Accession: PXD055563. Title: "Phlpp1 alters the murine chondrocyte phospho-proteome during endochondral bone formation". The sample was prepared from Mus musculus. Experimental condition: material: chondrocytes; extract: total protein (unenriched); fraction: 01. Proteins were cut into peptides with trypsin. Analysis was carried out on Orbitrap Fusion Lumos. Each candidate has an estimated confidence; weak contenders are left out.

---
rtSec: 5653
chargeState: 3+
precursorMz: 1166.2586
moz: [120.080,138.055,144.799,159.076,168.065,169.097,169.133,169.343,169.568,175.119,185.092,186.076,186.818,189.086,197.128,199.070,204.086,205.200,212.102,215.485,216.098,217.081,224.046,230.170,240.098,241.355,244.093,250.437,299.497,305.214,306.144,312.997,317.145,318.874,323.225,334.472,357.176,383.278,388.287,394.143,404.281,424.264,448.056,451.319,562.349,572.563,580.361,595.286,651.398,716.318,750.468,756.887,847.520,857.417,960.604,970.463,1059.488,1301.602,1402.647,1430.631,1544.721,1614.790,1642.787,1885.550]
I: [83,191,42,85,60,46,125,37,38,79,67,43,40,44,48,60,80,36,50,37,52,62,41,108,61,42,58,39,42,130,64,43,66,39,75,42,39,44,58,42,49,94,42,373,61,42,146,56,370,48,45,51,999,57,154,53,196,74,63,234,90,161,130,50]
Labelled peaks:
* 847.520 = y5
* 451.319 = y1
* 651.398 = y3
* 1430.631 = b12
* 1059.488 = b9
* 1614.790 = a14
* 960.604 = y6
* 580.361 = y2
* 1642.787 = b14
* 305.214 = whole tag
* 169.133 = int(PV-CO)
* 424.264 = y5++
* 159.076 = int(SA)
* 120.080 = imm. F
* 1301.602 = b11
* 185.092 = b2-H2O
* 317.145 = int(SQT)
* 306.144 = int(TGF)
* 1402.647 = a12
* 217.081 = int(SE)
* 562.349 = y2-H2O
* 199.070 = int(SE-H2O)
* 244.093 = int(DQ)
* 216.098 = int(SQ)
* 197.128 = int(PV)
* 750.468 = y4
* 189.086 = int(SE-CO)
* 357.176 = int(NEL)
Potential peptides:
  TTEELDRVDQNELVSASESQTGFLPVAEK(tmtpro)	90%
Modified residues: a TMTpro tag on K29
Precursor mass error: -0.0 ppm
Share of listed intensity explained: 67%
Protein: High affinity cationic amino acid transporter 1 (Slc7a1, Q09143)
Location: 439-467
Measured neutral mass: 3495.754 Da
Residues whose order the peaks leave open: T1-D9, Q10-N11, L13-V14, S15-F23